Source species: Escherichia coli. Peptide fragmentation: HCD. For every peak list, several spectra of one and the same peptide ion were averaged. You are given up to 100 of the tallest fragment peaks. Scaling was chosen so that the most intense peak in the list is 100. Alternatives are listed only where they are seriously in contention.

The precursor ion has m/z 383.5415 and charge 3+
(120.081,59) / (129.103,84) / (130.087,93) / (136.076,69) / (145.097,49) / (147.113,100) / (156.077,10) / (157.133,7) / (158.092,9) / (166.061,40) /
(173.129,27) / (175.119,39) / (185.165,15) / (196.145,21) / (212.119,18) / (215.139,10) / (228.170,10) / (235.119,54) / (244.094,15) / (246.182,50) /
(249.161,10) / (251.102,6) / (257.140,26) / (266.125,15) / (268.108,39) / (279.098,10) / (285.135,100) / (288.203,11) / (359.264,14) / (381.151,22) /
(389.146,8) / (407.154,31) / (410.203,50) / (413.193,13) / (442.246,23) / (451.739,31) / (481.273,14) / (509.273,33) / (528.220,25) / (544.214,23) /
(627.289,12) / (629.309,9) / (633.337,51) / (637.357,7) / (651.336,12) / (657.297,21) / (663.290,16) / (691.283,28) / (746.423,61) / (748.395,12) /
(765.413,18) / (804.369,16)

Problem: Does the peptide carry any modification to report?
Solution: Nope.

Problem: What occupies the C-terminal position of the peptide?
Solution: Lysine, K.

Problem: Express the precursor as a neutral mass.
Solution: Neutral mass: 1147.603 Da; formula: (m/z − 1.00728) × 3.

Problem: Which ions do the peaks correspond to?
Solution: 147.113: y(1) +K, 246.182: y(2) +V, 359.264: y(3) +I, 637.357: y(5) +DY, 765.413: y(6) +Q, 451.739: y(7)++ +H, 627.289: b(5), 129.103: y(1)-H2O, 130.087: y(1)-NH3, 228.170: y(2)-H2O, 748.395: y(6)-NH3, 381.151: internal HQD, 407.154: internal QDY, 413.193: internal FHQ, 528.220: internal FHQD, 544.214: internal HQDY, 120.081: imm F, 136.076: imm Y

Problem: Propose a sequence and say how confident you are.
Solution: VFHQDYIVK (prob. 0.99)